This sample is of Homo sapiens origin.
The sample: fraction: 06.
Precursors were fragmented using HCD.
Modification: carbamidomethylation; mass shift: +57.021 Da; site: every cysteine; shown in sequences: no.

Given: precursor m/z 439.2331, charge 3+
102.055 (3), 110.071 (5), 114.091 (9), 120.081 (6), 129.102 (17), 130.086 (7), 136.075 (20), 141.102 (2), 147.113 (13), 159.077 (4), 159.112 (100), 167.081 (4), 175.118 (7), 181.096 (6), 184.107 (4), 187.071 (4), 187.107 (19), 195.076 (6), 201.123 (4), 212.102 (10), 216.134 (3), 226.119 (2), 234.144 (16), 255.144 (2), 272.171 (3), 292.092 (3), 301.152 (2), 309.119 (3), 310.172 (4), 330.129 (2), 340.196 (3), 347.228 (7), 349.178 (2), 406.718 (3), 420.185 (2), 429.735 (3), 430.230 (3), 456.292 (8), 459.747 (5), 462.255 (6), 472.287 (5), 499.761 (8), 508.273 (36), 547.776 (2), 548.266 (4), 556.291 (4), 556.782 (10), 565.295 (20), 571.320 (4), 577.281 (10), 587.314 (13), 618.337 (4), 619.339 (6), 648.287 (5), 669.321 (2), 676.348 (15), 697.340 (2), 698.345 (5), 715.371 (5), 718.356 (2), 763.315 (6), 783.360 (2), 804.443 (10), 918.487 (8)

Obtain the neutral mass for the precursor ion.
That works out to 1314.677 Da: (m/z − 1.00728) × 3.

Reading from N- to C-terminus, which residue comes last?
K, that is, lysine.

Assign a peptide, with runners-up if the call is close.
SVNPNKVDDLSK (confidence 99%)

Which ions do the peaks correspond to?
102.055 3 n/a
110.071 5 n/a
114.091 9 n/a
120.081 6 n/a
129.102 17 y1-H2O
130.086 7 y1-NH3
136.075 20 n/a
141.102 2 n/a
147.113 13 y1
159.077 4 n/a
159.112 100 a2
167.081 4 n/a
175.118 7 n/a
181.096 6 n/a
184.107 4 internal NP-CO
187.071 4 n/a
187.107 19 b2
195.076 6 n/a
201.123 4 internal LS
212.102 10 internal NP
216.134 3 y2-H2O
226.119 2 n/a
234.144 16 y2
255.144 2 n/a
272.171 3 n/a
292.092 3 n/a
301.152 2 b3
309.119 3 n/a
310.172 4 n/a
330.129 2 internal VDD
340.196 3 internal PNK
347.228 7 y3
349.178 2 n/a
406.718 3 n/a
420.185 2 n/a
429.735 3 n/a
430.230 3 n/a
456.292 8 n/a
459.747 5 y8^2
462.255 6 y4
472.287 5 n/a
499.761 8 y9-NH3^2
508.273 36 y9^2
547.776 2 n/a
548.266 4 n/a
556.291 4 y10-H2O^2
556.782 10 y10-NH3^2
565.295 20 y10^2
571.320 4 n/a
577.281 10 y5
587.314 13 n/a
618.337 4 n/a
619.339 6 n/a
648.287 5 n/a
669.321 2 internal PNKVDD
676.348 15 y6
697.340 2 n/a
698.345 5 n/a
715.371 5 n/a
718.356 2 n/a
763.315 6 n/a
783.360 2 n/a
804.443 10 y7
918.487 8 y8

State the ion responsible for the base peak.
The peak at m/z 159.112 comes from a2, that is, the first 2 residues (SV), charge 1+, minus CO.